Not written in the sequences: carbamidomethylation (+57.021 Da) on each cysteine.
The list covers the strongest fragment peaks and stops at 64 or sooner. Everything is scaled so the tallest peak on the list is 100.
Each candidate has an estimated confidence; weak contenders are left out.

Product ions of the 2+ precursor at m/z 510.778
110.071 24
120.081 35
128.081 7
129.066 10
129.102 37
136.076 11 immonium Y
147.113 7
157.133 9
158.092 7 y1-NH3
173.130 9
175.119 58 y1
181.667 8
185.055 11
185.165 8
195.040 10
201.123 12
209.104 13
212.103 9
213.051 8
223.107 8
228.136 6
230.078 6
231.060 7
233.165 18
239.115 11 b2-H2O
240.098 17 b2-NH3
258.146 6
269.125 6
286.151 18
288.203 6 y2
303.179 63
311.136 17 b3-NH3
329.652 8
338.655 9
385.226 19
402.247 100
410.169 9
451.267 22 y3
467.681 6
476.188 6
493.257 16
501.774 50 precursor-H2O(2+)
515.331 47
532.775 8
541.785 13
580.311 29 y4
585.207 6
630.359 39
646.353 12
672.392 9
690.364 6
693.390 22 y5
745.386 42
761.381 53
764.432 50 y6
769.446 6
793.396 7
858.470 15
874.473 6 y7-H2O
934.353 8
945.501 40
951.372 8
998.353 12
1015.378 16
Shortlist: {"QQALEYLR": "99%"}
Modified residues: none | Intensity explained: 26% | Bonds covered: 6 of 7 | Observed mass: 1019.541 Da
Probably mixed in: DNM(+15.99)AHSLDDLVQR, charge 3, m/z 510.57; its peaks: b2 = 230.078, y2 = 303.179, y3 = 402.247, y4 = 515.331, b5 = 585.207, y5 = 630.359, y6 = 745.386, y7 = 858.470, y8 = 945.501, b9 = 1015.378

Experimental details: The analysed material came from Mycobacterium tuberculosis H37Rv. The protease used was trypsin. The mass spectrometer used for acquisition was Orbitrap Eclipse.